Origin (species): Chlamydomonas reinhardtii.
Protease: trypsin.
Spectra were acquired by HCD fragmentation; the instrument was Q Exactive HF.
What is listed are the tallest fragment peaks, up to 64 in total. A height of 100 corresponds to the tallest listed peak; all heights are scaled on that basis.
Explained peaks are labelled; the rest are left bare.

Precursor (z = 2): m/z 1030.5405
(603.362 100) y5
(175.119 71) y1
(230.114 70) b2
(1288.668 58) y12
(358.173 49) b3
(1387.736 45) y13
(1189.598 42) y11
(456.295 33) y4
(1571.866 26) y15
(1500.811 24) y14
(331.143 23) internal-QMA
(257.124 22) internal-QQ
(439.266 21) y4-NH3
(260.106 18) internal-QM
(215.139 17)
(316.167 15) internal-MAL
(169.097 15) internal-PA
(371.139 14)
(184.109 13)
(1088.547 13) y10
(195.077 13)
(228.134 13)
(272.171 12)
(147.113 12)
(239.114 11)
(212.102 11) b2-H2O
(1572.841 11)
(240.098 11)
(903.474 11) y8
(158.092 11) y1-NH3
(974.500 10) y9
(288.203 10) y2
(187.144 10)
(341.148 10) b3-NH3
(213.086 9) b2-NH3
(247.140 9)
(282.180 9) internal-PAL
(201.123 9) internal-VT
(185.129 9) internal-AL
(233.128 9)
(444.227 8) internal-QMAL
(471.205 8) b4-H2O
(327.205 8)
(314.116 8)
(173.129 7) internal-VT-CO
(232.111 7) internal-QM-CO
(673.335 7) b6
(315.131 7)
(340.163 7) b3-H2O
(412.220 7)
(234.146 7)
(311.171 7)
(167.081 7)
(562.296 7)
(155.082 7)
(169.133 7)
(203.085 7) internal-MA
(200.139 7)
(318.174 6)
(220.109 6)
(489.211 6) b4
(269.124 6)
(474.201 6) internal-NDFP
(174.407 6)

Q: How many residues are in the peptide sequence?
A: The peptide has 19 residues.

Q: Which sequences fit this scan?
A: TQQMALVVTNAANDFPALR
Posterior probability: 99%